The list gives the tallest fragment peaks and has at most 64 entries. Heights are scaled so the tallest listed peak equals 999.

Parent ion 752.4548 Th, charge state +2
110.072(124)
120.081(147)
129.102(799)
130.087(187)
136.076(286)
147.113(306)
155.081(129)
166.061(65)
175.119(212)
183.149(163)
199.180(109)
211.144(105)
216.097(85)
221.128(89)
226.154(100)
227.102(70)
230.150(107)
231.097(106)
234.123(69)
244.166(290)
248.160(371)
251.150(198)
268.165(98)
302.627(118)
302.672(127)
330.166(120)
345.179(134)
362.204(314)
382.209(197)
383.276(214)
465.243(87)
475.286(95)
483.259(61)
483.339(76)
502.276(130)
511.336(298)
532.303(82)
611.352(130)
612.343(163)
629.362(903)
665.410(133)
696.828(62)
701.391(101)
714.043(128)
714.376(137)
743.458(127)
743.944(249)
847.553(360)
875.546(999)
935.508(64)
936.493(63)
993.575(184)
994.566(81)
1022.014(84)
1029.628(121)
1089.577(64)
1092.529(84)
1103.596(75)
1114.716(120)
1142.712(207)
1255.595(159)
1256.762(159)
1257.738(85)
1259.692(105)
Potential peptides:
* ILRQPGPLPGLNTK	confident
Modified residues: none | Elemental formula: C68H118N20O18 | Calculated monoisotopic mass: 1502.8933 Da | Precursor mass error: +1.2 ppm | Intensity explained: 68% | Cleavages seen: 9 of 13 | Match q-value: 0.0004 | Protein: lactoylglutathione lyase (LOC100838011, I1I0X2) | Taxon: Brachypodium distachyon | Stretches of unproven order: I1-R3, P5-G6, P7-L8
Assigned peaks:
mz,ion
875.546,b8
629.362,y6
129.102,y1-H2O
248.160,y2
847.553,a8
362.204,y3
147.113,y1
511.336,b4
743.944,parent-NH3^2
383.276,b3
1142.712,b11
382.209,PGLN internal
130.087,y1-NH3
993.575,y10
183.149,PL-CO internal
612.343,y6-NH3
1256.762,b12
345.179,y3-NH3
665.410,b6
611.352,y6-H2O
155.081,PG internal
743.458,parent-H2O^2
1029.628,b10
1114.716,a11
199.180,a2
230.150,y2-H2O
211.144,PL internal
268.165,GPL internal
475.286,y4
216.097,NT internal
532.303,y5
483.339,a4
483.259,PGLNT internal

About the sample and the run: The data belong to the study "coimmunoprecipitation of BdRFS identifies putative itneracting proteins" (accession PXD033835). Organism(s): Brachypodium distachyon. The study looks for proteins that interact with the Brachypodium distachyon Regulator of Stress and Flowering protein (BdRFS) in healthy leaf tissue. An N-terminally His-SUMO-tagged BdRFS, truncated by its first 45 residues to make it soluble, was used as bait for co-immunoprecipitation, and the eluted proteins were identified by LC-MS/MS. Sample conditions: material: leaf; health: healthy; extract: co-immunoprecipitation eluate, in-gel trypsin digest. Protein digestion was performed with trypsin. The spectra come from Q Exactive HF, and fragmentation was by HCD.